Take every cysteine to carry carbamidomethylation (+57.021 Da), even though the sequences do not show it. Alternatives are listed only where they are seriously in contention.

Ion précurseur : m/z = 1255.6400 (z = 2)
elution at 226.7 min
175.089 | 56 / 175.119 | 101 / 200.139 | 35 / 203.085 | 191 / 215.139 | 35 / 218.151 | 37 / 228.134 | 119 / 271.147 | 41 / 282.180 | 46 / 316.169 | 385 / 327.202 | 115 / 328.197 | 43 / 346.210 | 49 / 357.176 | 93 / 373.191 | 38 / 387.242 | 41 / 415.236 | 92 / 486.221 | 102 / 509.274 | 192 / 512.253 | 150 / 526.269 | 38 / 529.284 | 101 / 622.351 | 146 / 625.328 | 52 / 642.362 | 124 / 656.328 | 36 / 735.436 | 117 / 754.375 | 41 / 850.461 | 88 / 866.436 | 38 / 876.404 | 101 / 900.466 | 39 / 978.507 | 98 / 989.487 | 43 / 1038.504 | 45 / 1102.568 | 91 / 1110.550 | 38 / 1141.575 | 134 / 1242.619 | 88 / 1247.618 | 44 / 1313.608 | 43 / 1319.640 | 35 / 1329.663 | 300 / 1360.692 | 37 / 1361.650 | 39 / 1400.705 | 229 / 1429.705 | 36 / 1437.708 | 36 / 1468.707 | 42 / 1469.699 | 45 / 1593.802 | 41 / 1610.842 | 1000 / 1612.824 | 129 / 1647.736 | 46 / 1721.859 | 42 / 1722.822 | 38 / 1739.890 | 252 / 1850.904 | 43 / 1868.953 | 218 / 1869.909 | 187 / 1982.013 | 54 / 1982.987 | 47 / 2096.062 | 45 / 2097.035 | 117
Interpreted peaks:
ion	m/z
y2	218.15
y3	346.21
y4	509.27
y5	622.35
y6	735.44
y7	850.46
y8	978.51
y9	1141.58
y10	1242.62
y11	1329.66
y12	1400.71
y14	1610.84
y15	1739.89
y16	1868.95
y17	1982.01
y18	2096.06
b2	203.09
b3	316.17
b4	415.24
b5	529.28
b6	642.36
b8	900.47
y2-H2O	200.14
y3-H2O	328.20
y11-H2O 2+	656.33
y14-NH3	1593.80
y15-H2O	1721.86
y16-H2O	1850.90
b5-NH3	512.25
b6-NH3	625.33
b7-NH3	754.38
a2	175.09
a4	387.24
NL internal	228.13
PLA internal	282.18
LVN internal	327.20
NLE internal	357.18
NLEE internal	486.22
Proposed peptide: AMLVNLEEPLASTYQDILYQAK 0.99
PTMs: none | Precursor mass error: -4.8 ppm | Cleavages seen: 18 of 21 | Protein match: Ras GTPase-activating-like protein IQGAP1 (IQGAP1, P46940) | Protein positions: 245-266 | Neutral mass: 2509.265 Da

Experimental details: The sample originates from Homo sapiens. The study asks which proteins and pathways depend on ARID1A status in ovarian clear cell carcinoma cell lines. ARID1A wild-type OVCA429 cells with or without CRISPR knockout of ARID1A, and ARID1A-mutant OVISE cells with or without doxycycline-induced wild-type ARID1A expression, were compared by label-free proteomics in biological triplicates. Sample details: strain: OVISE; material: cultured cells; genotype: ARID1A mutant with tet-inducible wild-type ARID1A; treatment: vehicle (DMSO); time: 96 h; medium: RPMI 1640 with 10% fetal calf serum. Fragmentation used: HCD.